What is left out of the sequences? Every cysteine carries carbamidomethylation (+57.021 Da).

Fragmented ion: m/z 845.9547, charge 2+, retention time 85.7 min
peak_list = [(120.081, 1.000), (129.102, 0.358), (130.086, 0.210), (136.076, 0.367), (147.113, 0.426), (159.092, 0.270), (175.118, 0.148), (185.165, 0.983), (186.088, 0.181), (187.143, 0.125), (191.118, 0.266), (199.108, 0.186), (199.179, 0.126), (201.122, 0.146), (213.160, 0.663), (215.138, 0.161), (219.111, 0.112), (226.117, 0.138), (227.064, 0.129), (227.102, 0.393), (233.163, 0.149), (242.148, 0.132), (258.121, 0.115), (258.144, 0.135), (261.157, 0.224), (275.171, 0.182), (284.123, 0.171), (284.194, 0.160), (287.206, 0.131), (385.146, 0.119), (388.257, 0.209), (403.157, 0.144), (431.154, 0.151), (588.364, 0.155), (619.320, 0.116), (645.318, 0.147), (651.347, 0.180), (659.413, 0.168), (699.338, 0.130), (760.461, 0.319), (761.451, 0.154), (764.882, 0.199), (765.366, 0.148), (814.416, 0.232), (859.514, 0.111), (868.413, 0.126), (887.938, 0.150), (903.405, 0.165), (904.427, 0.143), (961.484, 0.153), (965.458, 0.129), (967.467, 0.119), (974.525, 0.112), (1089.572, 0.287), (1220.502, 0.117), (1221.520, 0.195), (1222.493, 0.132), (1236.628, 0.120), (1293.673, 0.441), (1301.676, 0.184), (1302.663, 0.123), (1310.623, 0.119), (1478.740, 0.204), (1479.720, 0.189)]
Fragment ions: 147.113 y1, 275.171 y2, 388.257 y3, 588.364 y5, 659.413 y6, 760.461 y7, 859.514 y8, 1089.572 y10, 1236.628 y11, 1293.673 y12, 1478.740 y14, 213.160 b2, 129.102 y1-H2O, 130.086 y1-NH3, 258.144 y2-NH3, 699.338 b7-H2O, 185.165 a2, 186.088 internal-GQ, 201.122 internal-VT, 242.148 internal-LQ, 120.081 imm(F)
Proposed peptide: LVGQGFDDVTASILQK
Confidence: 99%
Modified residues: none
Explained intensity: 48%
Bond coverage: 11 of 15
Protein's organism: Giardia intestinalis
Precursor neutral mass: 1689.895 Da

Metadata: The sample comes from Giardia lamblia ATCC 50803. Recorded for this sample: material: trophozoite cells; medium: TYI-S-33; strain: WB-C6; genotype: parental, metronidazole sensitive. The protein sample was treated with trypsin for digestion. MS/MS on Q Exactive Plus, fragmentation by HCD.